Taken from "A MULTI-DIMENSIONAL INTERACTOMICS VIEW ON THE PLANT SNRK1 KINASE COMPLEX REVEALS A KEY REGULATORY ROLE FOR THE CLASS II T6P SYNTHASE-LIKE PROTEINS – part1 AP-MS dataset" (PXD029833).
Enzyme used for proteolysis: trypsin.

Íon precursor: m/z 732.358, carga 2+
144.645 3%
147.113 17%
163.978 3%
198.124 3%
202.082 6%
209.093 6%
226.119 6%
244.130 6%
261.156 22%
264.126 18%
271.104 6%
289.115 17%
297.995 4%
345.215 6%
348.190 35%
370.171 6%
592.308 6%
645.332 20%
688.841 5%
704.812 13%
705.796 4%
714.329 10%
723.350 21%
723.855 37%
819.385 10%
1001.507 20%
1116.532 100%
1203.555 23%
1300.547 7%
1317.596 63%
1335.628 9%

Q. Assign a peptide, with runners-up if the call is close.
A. SGGSVTRPSTADSNK, probability 99%

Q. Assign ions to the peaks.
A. 1116.532 is b12+ | 1317.596 is b14+ | 723.855 is parent-H2O++ 13C | 348.190 is y3+ | 1203.555 is b13+ | 261.156 is y2+ | 723.350 is parent-H2O++ | 1001.507 is b11+ | 645.332 is b7+ | 147.113 is y1+ | 289.115 is b4+ | 819.385 is y8+ | 271.104 is b4-H2O+ | 244.130 is y2-NH3+ | 202.082 is b3+ | 370.171 is b5-H2O+ | 688.841 is y14++

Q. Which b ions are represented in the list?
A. b3, b4, b7, b11, b12, b13 and b14.

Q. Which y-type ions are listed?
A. y1, y2, y3, y8 and y14.

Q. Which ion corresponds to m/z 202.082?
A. The identity of the m/z 202.082 peak is b3+: the first 3 residues (SGG), charge 1+.

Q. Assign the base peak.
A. It is b12+ at m/z 1116.532: the first 12 residues (SGGSVTRPSTAD), charge 1+.